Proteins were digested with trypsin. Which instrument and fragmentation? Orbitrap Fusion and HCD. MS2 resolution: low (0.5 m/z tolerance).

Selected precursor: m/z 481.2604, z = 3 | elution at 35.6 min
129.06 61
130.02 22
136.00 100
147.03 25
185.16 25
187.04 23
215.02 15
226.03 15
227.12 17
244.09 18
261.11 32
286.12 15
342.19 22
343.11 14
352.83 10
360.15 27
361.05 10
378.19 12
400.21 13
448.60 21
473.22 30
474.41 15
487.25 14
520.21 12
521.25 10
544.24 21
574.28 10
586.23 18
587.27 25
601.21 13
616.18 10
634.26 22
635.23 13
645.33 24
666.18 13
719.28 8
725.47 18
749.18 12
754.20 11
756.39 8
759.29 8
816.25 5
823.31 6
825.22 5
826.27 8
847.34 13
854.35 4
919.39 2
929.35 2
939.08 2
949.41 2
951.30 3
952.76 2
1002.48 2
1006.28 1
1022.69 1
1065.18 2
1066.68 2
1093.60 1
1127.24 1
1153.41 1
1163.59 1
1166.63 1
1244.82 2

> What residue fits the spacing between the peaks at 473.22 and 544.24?
With a residue mass of 71.04, alanine (A) matches the gap of 71.02.

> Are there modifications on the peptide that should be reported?
The answer is no.

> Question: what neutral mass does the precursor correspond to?
Neutral mass = 3 × (m/z − 1.00728) = 1440.759 Da.

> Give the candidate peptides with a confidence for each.
KQETFYTAIVNK
Estimated probability: 99%

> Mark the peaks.
147.03: y_1, 261.11: y_2, 360.15: y_3, 473.22: y_4, 544.24: y_5, 645.33: y_6, 487.25: b_4, 634.26: b_5, 342.19: y_3-H2O, 616.18: b_5-H2O, 951.30: b_8-H2O, 129.06: y_1-H2O or b_2++, 244.09: y_2-NH3 or b_4++, 520.21: y_9-NH3++ or y_9-H2O++, 136.00: Y immonium

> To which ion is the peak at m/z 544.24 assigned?
The ion y_5 accounts for m/z 544.24: the last 5 residues (AIVNK), charge 1+.

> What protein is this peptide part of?
Proliferation-associated SNF2-like protein (XELAEV_18034801mg, A0A974HBG5), residues 473 to 484; number of other genes with the same peptide: 2.